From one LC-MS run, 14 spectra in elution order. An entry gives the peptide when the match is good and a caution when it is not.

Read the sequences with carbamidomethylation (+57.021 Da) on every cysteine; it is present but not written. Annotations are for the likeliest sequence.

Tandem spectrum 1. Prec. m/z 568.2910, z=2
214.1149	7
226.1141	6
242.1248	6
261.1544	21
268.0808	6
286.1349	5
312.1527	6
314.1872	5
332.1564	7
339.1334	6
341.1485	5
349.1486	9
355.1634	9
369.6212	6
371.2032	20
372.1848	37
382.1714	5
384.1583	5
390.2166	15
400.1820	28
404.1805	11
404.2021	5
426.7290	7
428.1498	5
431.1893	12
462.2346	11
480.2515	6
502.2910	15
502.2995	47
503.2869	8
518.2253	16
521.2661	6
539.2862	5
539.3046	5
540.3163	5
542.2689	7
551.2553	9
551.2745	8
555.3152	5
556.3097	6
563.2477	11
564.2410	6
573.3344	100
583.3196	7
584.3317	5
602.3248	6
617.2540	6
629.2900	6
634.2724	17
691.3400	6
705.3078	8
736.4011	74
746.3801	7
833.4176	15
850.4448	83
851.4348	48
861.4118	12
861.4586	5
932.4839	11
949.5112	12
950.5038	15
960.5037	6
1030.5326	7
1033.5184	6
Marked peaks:
261.1544: y2 +NK
502.2995: y4 +LQ
573.3344: y5 +A
736.4011: y6 +Y
850.4448: y7 +N
949.5112: y8 +V
286.1349: b3 +DAV
400.1820: b4 +N
563.2477: b5 +Y
634.2724: b6 +A
371.2032: y3-18
372.1848: y3-17
556.3097: y5-17
833.4176: y7-17
932.4839: y8-17
382.1714: b4-18
617.2540: b6-17
349.1486: internal-NYA
462.2346: internal-NYAL
Potential peptides:
  DAVNYALQNK: confident
Matched intensity: 58%; Protein's organism: Flavobacterium johnsoniae

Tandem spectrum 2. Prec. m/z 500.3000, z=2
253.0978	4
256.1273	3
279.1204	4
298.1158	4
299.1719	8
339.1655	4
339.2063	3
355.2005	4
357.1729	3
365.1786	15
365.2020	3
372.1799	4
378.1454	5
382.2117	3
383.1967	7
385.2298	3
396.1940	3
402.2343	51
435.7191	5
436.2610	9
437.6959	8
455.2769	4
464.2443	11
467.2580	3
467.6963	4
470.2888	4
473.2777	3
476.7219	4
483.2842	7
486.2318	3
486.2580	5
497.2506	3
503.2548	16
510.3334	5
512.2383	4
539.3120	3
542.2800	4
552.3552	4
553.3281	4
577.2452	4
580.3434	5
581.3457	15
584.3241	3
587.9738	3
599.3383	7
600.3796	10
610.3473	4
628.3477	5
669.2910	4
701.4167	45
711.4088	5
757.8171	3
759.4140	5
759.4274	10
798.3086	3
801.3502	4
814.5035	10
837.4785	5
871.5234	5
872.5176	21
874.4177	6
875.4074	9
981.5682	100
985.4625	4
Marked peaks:
402.2343: y4
600.3796: y6 +VV
701.4167: y7 +T
814.5035: y8 +I
871.5234: y9 +G
436.2610: y9^2+
299.1719: b3 +QGI
483.2842: y5-18
382.2117: b4-18
383.1967: b4-17
580.3434: b6-18
256.1273: internal-PSA
Potential peptides:
  QGITVVPSAK: probable
Matched intensity: 30%; Protein's organism: Flavobacterium johnsoniae

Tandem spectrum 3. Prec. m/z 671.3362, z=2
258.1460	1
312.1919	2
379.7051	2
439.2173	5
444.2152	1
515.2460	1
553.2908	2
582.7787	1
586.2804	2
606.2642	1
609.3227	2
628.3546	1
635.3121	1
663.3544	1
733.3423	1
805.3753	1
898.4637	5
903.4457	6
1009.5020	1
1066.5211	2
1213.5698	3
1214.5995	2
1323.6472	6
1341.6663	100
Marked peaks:
439.2173: y3 +YEK
609.3227: y5 +AV
898.4637: y8 +AAF
1213.5698: y11 +GEE
515.2460: b5
586.2804: b6 +A
733.3423: b7 +F
903.4457: b9 +AV
1066.5211: b10 +Y
258.1460: y2-18
1009.5020: y9-18
1341.6663: prec
Potential peptides:
  KGEEAAFAVYEK: confident
Matched intensity: 85%

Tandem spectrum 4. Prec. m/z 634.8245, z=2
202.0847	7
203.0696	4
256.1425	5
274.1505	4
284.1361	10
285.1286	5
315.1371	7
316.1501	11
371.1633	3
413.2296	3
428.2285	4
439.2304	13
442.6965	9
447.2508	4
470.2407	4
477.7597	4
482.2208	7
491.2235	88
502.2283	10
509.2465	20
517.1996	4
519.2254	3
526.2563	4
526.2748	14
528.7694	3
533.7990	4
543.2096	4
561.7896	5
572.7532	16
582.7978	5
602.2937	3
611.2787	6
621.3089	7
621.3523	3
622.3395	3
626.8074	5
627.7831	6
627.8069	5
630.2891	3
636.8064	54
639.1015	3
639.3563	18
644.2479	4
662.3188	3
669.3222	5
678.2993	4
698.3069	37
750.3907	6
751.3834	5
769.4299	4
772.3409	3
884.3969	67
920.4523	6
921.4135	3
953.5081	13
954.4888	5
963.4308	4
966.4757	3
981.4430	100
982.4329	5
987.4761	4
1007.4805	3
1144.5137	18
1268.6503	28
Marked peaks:
526.2748: y4
639.3563: y5 +L
953.5081: y7 +WQ
533.7990: y8^2+ +I
203.0696: b2 +SD
316.1501: b3 +I
502.2283: b4 +W
630.2891: b5 +Q
509.2465: y4-17
622.3395: y5-17
750.3907: y6-17
582.7978: y9-17^2+
602.2937: a5
Potential peptides:
  SDIWQLNHQK: confident
Matched intensity: 16%; Protein's organism: Flavobacterium johnsoniae

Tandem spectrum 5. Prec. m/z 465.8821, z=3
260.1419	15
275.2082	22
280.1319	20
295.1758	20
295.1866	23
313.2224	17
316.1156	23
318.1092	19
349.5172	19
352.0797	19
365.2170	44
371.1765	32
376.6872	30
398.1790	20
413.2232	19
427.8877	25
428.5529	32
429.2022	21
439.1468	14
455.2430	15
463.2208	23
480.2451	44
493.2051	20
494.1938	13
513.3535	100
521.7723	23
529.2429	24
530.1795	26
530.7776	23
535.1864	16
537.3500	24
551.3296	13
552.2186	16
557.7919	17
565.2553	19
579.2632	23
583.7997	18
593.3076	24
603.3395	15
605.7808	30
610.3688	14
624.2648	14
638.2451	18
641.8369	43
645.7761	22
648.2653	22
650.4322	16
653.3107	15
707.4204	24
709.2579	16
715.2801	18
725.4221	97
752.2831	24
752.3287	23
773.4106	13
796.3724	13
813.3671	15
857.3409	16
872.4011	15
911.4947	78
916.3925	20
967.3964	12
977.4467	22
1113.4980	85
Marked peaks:
365.2170: y3 +AFK
480.2451: y4 +D
813.3671: y7 +GEF
1113.4980: y9 +HY
605.7808: y10^2+ +P
916.3925: b8
463.2208: y4-17
565.2553: b5-18
Potential peptides:
  ANPHYGEFDAFK: probable
Matched intensity: 17%; Protein's organism: Flavobacterium johnsoniae

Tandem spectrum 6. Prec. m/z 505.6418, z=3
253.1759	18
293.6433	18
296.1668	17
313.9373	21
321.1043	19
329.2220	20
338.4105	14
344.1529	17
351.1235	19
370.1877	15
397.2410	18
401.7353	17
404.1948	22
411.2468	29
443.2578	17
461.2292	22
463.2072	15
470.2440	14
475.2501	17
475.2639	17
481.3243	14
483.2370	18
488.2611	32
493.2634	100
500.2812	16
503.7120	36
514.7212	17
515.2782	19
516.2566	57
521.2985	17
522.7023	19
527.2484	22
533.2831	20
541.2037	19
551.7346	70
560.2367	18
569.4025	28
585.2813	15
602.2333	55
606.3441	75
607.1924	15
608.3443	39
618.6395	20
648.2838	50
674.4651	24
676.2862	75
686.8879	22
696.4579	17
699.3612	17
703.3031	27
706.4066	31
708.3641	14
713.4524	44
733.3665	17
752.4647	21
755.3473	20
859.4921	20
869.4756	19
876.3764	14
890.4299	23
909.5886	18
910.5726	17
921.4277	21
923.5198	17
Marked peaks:
493.2634: y5
606.3441: y6 +I
401.7353: y8^2+ +PV
859.4921: y9 +G
569.4025: b5
713.4524: b7 +SG
909.5886: b9 +PV
475.2501: y5-18
521.2985: y11-18^2+
397.2410: b8-17^2+
Potential peptides:
  LKITLSGPVITTGSK: probable
Matched intensity: 22%; Protein's organism: Flavobacterium johnsoniae

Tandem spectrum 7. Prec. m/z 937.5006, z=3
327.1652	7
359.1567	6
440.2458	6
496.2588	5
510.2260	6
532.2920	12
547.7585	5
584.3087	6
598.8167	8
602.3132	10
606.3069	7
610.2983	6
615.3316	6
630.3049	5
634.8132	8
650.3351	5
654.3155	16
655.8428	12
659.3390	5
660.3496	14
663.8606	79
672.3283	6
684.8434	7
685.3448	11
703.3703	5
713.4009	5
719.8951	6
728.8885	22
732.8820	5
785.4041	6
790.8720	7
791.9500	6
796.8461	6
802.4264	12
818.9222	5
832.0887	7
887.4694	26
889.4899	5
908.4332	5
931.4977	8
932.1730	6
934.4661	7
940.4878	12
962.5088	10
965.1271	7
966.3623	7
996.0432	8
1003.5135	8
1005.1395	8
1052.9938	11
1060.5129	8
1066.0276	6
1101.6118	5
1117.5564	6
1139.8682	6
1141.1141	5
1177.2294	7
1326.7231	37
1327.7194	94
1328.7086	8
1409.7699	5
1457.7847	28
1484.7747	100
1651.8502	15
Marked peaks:
532.2920: y4
660.3496: y5 +Q
887.4694: y7 +VQ
1101.6118: y9 +TI
615.3316: y11^2+ +AG
1326.7231: y12 +P
663.8606: y12^2+
713.4009: y13^2+ +V
602.3132: b6
703.3703: b7 +T
802.4264: b8 +V
1484.7747: b15
962.5088: b20^2+
996.0432: y19-18^2+
327.1652: b3-18
584.3087: b6-18
685.3448: b7-18
785.4041: b8-17
606.3069: b12-18^2+
655.8428: b13-18^2+
684.8434: b14-17^2+
1003.5135: b21-17^2+
931.4977: prec-18^3+
Potential peptides:
  DKTASVTVQGQNVGVPAGTIVQQWQAK: probable
Matched intensity: 50%; Protein's organism: Flavobacterium johnsoniae

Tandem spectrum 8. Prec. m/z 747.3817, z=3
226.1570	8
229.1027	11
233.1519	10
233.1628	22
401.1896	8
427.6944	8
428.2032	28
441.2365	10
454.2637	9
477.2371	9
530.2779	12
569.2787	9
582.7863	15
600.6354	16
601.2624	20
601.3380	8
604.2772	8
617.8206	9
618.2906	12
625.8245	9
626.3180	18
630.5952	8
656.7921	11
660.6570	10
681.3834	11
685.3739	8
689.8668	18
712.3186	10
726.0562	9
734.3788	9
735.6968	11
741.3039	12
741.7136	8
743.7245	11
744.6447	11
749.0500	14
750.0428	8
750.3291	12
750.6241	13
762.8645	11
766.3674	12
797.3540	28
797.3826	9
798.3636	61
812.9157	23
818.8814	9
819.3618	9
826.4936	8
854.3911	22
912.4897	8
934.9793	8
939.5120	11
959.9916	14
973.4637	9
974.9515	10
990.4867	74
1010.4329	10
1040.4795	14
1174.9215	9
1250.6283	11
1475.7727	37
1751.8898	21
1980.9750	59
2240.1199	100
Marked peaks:
569.2787: y5
797.3826: y7 +PM
854.3911: y8 +G
427.6944: y8^2+
477.2371: y9^2+ +V
1040.4795: y10 +S
1250.6283: y12 +PL
625.8245: y12^2+
689.8668: y13^2+ +K
1475.7727: y14 +P
618.2906: b5
990.4867: b8 +FPK
601.2624: b5-17
973.4637: b8-17
685.3739: b12-17^2+
233.1628: a2
741.7136: prec-17^3+
2240.1199: prec
454.2637: internal-PLSVG
Potential peptides:
  FLNDQFPKPLSVGPMAGFM(+15.99)K: likely
  FLNDQFPKPLSVGPM(+15.99)AGFMK: unlikely
Positional isomers that this scan does not fully resolve.

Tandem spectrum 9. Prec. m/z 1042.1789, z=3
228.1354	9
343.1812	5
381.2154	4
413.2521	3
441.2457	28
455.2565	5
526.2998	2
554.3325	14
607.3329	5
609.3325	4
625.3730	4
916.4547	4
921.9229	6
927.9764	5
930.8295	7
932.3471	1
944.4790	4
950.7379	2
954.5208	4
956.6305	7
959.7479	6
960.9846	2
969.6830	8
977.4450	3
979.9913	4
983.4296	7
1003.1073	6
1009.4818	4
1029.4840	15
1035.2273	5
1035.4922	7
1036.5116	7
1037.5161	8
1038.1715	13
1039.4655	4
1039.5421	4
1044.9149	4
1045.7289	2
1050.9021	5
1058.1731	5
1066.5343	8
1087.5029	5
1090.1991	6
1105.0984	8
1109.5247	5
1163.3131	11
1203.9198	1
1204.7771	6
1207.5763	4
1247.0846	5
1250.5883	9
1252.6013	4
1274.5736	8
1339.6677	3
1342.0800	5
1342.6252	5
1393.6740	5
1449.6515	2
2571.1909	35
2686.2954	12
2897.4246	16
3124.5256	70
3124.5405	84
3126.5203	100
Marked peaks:
381.2154: y3 +YAK
1039.5421: y10
921.9229: y17^2+
1029.4840: y19^2+ +SQ
1250.5883: y23^2+
2571.1909: y24 +A
1342.6252: y25^2+ +I
2897.4246: y27 +NV
228.1354: b2 +VQ
441.2457: b4 +NV
554.3325: b5 +I
625.3730: b6 +A
977.4450: y18-17^2+
413.2521: a4
1036.5116: prec-17^3+
3124.5256: prec
Potential peptides:
  VQNVIASQLNSQGFHEMMANSLTTAAYAK: probable
Matched intensity: 35%; Protein's organism: Flavobacterium johnsoniae

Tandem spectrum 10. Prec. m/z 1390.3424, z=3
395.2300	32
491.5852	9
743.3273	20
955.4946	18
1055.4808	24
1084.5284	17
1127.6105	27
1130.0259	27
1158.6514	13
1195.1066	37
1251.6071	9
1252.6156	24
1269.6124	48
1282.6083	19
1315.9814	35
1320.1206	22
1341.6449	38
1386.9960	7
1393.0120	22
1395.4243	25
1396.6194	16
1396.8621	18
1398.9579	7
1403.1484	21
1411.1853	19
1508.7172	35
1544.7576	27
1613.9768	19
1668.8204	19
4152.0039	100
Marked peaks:
743.3273: y6
955.4946: y8 +LV
1084.5284: y9 +E
1269.6124: y11 +NA
1282.6083: y35^3+
1127.6105: b10
1251.6071: b23^2+
1403.1484: y26-17^2+
1341.6449: b25-18^2+
Potential peptides:
  LLPNGEFDKIGYTGTTAAYNNFNPTTVNAELVNGFDYK: possible

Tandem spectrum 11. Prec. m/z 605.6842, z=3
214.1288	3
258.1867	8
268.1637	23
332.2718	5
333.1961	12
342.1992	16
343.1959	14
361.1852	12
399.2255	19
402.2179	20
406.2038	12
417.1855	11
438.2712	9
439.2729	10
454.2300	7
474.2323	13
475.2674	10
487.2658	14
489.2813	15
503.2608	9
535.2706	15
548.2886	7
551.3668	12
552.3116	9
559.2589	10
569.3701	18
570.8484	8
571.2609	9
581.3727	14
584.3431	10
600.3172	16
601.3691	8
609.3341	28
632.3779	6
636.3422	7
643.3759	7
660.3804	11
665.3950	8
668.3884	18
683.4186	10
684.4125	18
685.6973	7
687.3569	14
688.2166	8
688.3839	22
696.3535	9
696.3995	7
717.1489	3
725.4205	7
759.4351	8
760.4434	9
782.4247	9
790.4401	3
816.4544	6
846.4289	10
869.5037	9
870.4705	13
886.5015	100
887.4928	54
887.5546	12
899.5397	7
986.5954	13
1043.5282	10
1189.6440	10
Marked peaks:
601.3691: y5
886.5015: y8 +PTS
1189.6440: y11 +GFV
569.3701: b6
683.4186: b8 +GG
584.3431: y5-17
438.2712: b5-18
665.3950: b8-18
343.1959: internal-TAIG
361.1852: internal-GGFV
399.2255: internal-PTSI
Potential peptides:
  AVITAIGGFVPTSILNNK: probable
Matched intensity: 26%; Protein's organism: Flavobacterium johnsoniae

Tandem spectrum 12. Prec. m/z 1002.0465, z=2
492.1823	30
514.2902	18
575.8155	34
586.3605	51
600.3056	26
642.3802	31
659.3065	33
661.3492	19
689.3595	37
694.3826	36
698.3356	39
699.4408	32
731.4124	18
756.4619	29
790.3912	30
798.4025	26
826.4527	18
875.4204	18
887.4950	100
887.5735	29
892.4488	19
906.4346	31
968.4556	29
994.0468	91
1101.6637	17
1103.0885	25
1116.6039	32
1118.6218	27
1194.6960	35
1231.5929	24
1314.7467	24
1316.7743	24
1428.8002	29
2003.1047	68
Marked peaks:
586.3605: y5
699.4408: y6 +I
756.4619: y7 +G
887.4950: y8 +M
1314.7467: y12
689.3595: b6
790.3912: b7 +T
1116.6039: b10 +NVI
Potential peptides:
  ADELFLTNVIMGIQPITK: probable
Matched intensity: 30%; Protein's organism: Flavobacterium johnsoniae

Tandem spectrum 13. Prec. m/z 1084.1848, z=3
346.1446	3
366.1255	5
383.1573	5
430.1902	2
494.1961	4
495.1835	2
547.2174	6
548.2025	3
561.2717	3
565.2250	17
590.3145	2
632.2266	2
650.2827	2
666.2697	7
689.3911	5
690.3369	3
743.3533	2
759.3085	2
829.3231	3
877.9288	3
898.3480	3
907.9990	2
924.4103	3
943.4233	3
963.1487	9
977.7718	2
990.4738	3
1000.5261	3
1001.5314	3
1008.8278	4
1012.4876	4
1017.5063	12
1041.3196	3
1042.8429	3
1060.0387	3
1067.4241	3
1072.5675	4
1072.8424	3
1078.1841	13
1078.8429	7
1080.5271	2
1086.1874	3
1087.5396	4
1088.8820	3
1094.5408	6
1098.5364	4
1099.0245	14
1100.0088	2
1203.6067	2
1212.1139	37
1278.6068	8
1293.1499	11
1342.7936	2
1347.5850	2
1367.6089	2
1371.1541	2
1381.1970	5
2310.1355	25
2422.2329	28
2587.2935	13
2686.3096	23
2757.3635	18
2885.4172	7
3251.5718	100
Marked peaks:
590.3145: y5
689.3911: y6 +V
1000.5261: y9 +PDV
1278.6068: y11 +DY
690.3369: y12^2+ +T
877.9288: y15^2+ +NNF
1098.5364: y19^2+
2422.2329: y21 +IL
1293.1499: y22^2+ +Y
2686.3096: y23 +T
2757.3635: y24 +A
2885.4172: y25 +Q
366.1255: b3 +DSY
494.1961: b4 +Q
565.2250: b5 +A
666.2697: b6 +T
829.3231: b7 +Y
547.2174: b5-18
548.2025: b5-17
924.4103: b8-18
1078.1841: prec-18^3+
1001.5314: y9 iso1
Potential peptides:
  DSYQATYILDNVINNFTDYPDVVDEAKK: probable
Matched intensity: 36%; Protein's organism: Flavobacterium johnsoniae

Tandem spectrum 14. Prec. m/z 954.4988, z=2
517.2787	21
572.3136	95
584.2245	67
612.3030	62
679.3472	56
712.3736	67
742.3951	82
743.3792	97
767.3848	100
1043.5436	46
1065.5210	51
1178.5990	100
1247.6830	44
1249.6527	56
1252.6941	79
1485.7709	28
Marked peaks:
679.3472: y5
1065.5210: y9
1178.5990: y10 +L
1249.6527: y11 +A
742.3951: y13^2+ +FS
572.3136: b5
1043.5436: b10
712.3736: b7-18
Potential peptides:
  (-17.03)-QSLLFSALEAVSYNINR: probable
Matched intensity: 53%; Protein's organism: Flavobacterium johnsoniae

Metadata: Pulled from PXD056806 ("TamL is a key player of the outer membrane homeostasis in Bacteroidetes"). The sample was taken from Flavobacterium johnsoniae. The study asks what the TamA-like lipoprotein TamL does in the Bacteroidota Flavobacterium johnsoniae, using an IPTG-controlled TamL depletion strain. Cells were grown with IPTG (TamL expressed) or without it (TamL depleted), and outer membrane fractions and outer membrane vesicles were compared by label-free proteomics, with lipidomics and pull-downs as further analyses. Sample details: medium: CYE medium. The sample was digested using trypsin. Acquired on timsTOF Pro.